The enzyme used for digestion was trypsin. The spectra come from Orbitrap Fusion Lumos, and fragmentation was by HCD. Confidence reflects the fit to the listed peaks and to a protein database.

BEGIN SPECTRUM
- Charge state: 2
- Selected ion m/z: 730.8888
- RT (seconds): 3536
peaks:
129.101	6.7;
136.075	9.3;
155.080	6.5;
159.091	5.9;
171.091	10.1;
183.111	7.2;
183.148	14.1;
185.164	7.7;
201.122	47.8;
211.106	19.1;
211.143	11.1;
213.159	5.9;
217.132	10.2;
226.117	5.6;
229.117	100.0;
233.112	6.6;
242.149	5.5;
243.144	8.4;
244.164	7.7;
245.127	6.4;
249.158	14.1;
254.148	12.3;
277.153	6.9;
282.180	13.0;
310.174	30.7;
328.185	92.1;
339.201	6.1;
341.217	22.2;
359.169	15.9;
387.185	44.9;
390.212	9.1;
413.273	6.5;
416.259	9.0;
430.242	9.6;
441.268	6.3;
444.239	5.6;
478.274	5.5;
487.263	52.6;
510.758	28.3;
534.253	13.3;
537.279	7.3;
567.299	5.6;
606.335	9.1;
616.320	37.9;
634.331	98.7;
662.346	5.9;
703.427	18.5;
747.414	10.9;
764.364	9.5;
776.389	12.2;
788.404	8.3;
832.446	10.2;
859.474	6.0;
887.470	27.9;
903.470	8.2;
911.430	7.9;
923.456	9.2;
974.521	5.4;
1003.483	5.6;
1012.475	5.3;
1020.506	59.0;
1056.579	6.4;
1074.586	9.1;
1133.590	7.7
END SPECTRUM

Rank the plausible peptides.
#1 EVVLPFNKFPGVD, 0.99

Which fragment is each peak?
155.080 internal PG
183.148 internal LP-CO
185.164 internal VL-CO
201.122 a2
211.106 b2-H2O
211.143 internal LP
213.159 internal VL
217.132 internal PF-CO
229.117 b2
233.112 y2
243.144 internal NK
245.127 internal PF
254.148 internal PGV
310.174 b3-H2O
328.185 b3
359.169 internal PFN
387.185 y4
390.212 internal FNK
413.273 a4
430.242 internal KFPG
441.268 b4
487.263 internal PFNK
510.758 y9²⁺
534.253 y5
537.279 internal FNKF
567.299 y10²⁺
634.331 internal PFNKF
662.346 y6
776.389 y7
923.456 y8
1003.483 y9-NH3
1020.506 y9
1056.579 b9-H2O
1074.586 b9
1133.590 y10